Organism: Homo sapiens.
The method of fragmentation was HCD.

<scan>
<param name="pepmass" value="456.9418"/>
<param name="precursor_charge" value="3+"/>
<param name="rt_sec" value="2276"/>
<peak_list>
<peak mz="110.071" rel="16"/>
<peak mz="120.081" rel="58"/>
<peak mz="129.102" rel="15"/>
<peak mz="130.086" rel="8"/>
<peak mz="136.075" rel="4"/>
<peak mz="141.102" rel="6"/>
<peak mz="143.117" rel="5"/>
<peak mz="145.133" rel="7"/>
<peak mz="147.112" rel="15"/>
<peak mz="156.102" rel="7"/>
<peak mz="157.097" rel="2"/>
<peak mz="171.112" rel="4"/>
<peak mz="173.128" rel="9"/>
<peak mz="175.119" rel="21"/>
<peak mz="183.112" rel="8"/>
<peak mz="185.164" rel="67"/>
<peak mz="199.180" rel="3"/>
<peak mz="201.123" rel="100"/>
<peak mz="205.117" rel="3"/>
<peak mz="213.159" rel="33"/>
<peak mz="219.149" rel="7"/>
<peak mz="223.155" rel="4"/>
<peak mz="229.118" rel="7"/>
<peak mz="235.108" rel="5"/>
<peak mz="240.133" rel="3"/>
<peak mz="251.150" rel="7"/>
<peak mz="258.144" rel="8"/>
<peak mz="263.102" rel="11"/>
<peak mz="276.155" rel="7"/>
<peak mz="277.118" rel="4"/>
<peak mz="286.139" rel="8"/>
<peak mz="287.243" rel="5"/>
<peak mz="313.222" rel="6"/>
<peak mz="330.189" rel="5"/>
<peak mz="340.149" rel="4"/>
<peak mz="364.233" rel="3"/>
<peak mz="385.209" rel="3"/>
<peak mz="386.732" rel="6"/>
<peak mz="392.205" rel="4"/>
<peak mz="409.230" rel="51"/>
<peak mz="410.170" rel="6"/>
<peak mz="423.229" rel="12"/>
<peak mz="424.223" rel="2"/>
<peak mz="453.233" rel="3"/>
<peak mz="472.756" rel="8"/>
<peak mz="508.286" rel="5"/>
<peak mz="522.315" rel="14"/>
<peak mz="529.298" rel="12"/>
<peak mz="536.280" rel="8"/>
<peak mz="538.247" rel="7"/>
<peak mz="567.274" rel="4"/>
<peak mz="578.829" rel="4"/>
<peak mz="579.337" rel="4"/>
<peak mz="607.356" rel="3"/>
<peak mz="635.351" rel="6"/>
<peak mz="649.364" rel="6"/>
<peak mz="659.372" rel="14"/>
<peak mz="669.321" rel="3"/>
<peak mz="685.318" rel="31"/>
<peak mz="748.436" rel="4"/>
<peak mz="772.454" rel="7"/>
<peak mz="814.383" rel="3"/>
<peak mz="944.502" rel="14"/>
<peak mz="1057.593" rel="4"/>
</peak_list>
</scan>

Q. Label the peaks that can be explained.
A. y1 +R = 175.12, y3 +PH = 409.23, y3++ = 205.12, y4 +I = 522.32, y5 +H = 659.37, y5++ = 330.19, y6 +L = 772.45, y6++ = 386.73, y8 +GD = 944.50, y8++ = 472.76, y9 +L = 1057.59, y9++ = 529.30, y10++ +V = 578.83, b2 +VL = 213.16, y3-NH3 = 392.21, a2 = 185.16, int(LGD) = 286.14, int(LHI) = 364.23, int(VLGD) = 385.21, Imm-H = 110.07

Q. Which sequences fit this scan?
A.
1. VLVLGDLHIPHR [0.99]

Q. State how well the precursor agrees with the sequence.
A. The expected m/z is 456.9419, making the error -0.1 ppm.

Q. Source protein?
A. Vacuolar protein sorting-associated protein 29 (VPS29, Q9UBQ0), residues 3 to 14.

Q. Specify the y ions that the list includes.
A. y1, y3, y4, y5, y6, y8, y9 and y10.

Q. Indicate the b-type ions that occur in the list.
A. b2.